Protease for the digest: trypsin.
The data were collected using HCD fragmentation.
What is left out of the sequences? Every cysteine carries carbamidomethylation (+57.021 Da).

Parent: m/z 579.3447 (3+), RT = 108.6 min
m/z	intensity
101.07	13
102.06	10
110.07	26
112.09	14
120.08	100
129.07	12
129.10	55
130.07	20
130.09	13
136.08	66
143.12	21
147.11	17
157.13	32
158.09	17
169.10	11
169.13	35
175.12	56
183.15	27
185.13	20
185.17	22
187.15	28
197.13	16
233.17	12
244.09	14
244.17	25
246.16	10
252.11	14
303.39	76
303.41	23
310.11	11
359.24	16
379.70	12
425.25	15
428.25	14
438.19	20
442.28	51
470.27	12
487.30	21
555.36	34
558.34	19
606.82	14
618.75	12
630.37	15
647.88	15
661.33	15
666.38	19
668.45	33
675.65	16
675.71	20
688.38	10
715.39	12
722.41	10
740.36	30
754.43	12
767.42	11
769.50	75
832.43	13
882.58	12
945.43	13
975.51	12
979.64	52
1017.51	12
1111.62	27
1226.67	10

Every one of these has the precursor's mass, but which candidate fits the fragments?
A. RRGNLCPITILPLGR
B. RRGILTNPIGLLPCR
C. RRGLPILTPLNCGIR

RRGNLCPITILPLGR, candidate A.

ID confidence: almost certain
Peaks accounted for: y7 = 769.50, y1 = 175.12, y9 = 979.64, y4 = 442.28, y5 = 555.36, y6 = 668.45, b6-NH3 = 740.36, y1-NH3 = 158.09, y4-NH3 = 425.25, b11 2+ = 647.88, imm(R-NH3) = 112.09, y8 = 882.58